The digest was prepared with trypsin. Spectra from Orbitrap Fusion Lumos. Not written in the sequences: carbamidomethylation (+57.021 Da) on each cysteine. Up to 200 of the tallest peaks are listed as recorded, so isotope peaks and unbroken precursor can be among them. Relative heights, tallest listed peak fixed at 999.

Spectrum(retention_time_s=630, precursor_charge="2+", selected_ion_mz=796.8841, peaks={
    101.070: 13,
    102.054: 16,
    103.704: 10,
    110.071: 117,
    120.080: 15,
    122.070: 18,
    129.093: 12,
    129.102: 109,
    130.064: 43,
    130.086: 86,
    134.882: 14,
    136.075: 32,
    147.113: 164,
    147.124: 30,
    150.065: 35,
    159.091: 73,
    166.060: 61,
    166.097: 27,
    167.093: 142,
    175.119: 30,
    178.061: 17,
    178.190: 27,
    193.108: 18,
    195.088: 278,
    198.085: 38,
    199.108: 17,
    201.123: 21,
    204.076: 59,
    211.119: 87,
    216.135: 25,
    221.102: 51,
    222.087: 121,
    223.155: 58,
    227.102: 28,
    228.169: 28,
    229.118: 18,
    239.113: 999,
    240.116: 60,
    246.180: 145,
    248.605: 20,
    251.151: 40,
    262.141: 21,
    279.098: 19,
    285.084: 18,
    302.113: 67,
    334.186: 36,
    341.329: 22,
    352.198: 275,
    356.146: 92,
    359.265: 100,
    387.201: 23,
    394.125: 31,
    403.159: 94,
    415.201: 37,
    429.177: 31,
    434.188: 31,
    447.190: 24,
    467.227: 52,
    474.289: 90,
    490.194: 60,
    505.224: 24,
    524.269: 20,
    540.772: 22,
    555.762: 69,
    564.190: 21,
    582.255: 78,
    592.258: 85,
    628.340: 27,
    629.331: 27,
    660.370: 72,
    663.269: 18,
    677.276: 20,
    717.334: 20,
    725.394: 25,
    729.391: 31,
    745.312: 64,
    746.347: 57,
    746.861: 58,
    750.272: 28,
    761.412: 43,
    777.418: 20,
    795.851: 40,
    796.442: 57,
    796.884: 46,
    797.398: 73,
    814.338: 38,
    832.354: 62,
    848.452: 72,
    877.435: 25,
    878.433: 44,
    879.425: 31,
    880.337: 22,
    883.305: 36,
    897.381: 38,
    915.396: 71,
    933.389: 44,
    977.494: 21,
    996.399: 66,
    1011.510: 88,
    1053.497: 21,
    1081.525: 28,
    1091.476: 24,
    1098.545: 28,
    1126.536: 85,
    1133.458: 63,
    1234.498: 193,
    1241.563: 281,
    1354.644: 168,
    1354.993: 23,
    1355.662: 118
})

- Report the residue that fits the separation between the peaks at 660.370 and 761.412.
  For a gap of 101.042, the match is threonine (T), with residue mass 101.048.

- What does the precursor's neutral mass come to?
  The calculation (m/z − 1.00728) × 2 returns 1591.754 Da.

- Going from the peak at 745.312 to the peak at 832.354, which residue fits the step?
  The gap comes to 87.042. The residue that fits is serine (S), residue mass 87.032.

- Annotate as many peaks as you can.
  110.071 [imm. H], 129.102 [y1-18], 130.086 [y1-17], 136.075 [imm. Y], 147.113 [y1], 159.091 [imm. W], 201.123 [int(ID-28)], 211.119 [a2], 221.102 [b2-18], 223.155 [int(HI-28)], 228.169 [y2-18], 229.118 [int(ID)], 239.113 [b2], 240.116 [b2 isotope], 246.180 [y2], 251.151 [int(HI)], 279.098 [int(DY)], 302.113 [int(WD)], 334.186 [b3-18], 352.198 [b3], 359.265 [y3], 394.125 [int(DDY)], 403.159 [int(TWD)], 467.227 [b4], 474.289 [y4], 490.194 [int(STWD)], 582.255 [b5], 660.370 [y5], 745.312 [b6], 746.347 [y12^2+], 761.412 [y6], 796.884 [prec^2+], 814.338 [b7-18], 832.354 [b7], 848.452 [y7], 933.389 [b8], 1011.510 [y8], 1126.536 [y9], 1234.498 [b10], 1241.563 [y10], 1354.644 [y11]

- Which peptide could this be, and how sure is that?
  THIDDYSTWDIVK
Probability: 99%